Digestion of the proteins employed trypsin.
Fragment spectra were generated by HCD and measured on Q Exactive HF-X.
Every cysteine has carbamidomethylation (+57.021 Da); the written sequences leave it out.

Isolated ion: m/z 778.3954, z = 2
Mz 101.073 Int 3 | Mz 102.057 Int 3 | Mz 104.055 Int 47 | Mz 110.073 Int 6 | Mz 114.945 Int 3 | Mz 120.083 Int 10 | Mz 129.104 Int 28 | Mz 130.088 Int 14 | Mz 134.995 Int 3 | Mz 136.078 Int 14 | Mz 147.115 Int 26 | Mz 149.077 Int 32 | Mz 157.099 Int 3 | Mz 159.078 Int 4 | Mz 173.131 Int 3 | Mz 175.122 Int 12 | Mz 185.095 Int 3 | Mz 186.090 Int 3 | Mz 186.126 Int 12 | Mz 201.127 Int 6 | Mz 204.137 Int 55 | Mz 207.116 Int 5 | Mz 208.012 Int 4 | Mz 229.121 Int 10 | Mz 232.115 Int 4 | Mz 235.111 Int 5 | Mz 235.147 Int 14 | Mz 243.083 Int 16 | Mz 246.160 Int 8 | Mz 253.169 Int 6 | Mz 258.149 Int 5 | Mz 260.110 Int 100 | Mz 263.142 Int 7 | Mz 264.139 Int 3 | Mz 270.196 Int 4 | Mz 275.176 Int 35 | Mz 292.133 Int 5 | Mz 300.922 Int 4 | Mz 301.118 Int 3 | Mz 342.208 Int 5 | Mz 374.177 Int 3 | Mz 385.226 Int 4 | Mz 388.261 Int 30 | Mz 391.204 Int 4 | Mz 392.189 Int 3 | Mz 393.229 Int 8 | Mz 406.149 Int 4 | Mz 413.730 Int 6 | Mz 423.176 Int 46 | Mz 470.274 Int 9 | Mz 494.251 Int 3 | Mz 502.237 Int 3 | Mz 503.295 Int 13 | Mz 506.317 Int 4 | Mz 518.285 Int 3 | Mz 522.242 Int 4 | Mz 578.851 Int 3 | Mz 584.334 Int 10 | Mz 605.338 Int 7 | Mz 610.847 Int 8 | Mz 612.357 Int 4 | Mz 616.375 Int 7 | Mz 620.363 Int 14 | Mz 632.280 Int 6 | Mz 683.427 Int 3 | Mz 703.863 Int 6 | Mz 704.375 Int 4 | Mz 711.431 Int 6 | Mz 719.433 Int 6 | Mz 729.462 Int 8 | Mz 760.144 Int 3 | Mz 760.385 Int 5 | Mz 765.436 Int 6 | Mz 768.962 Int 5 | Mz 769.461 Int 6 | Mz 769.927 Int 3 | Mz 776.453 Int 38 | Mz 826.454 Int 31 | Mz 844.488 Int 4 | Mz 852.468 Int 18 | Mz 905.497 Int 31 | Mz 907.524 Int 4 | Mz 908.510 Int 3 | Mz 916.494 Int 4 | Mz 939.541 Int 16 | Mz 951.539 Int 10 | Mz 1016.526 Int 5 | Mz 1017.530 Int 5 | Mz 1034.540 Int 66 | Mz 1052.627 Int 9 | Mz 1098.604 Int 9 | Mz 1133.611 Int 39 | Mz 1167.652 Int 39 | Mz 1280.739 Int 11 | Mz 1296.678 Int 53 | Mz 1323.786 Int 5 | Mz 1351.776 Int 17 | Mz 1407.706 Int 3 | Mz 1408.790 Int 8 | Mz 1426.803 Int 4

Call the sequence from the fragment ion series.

At charge 2+, a precursor m/z of 778.3954 gives a neutral mass of 1554.776 Da.

Starting from water plus a proton (19.018), the y series reads from the C-terminus:
y1 175.122: +156.104 = R
y2 246.160: +71.038 = A
y3 393.229: +147.069 = F
y4 506.317: +113.088 = L/I
y5 620.363: +114.046 = N
y6 719.433: +99.070 = V
y7 776.453: +57.020 = G
y8 905.497: +129.044 = E
y9 1034.540: +129.043 = E
y10 1133.611: +99.071 = V
y11 1296.678: +163.067 = Y
From the last y ion to the intact peptide (MH+): 259.11 = a mass that would fit C(+57.02) + V, or M + Q

b series | from N-terminus | start H+ (1.007):
b2 260.110: +259.103 = a mass that would fit C(+57.02) + V, or M + Q
b3 423.176: +163.066 = Y
b4 522.242: +99.066 = V

Putting the steps together: [gap 259.103]YVEEGVNLFAR. This is not a full sequence. L = Leu or Ile.

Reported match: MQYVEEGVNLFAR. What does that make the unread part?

- MQ: calculated 259.099, observed 259.103
Total: 1554.750 Da calculated, 1554.776 Da from the precursor.

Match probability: 99%
Fragment annotation:
101.073  Q immonium
102.057  E immonium
104.055  M immonium
120.083  F immonium
129.104  int. GV-CO
136.078  Y immonium
157.099  int. GV
175.122  y1
201.127  int. VE-CO
229.121  int. VE
232.115  a2
235.147  int. YV-CO
243.083  b2-NH3
246.160  y2
260.110  b2
263.142  int. YV
264.139  int. QY-CO
292.133  int. QY
374.177  int. YVE-H2O
391.204  int. QYV
392.189  int. YVE
393.229  y3
406.149  b3-NH3
423.176  b3
494.251  a4
506.317  y4
522.242  b4
620.363  y5
703.863  y12-H2O 2+
719.433  y6
776.453  y7
905.497  y8
1016.526  y9-H2O
1017.530  y9-H2O isotope
1034.540  y9
1133.611  y10
1296.678  y11
1407.706  y12-NH3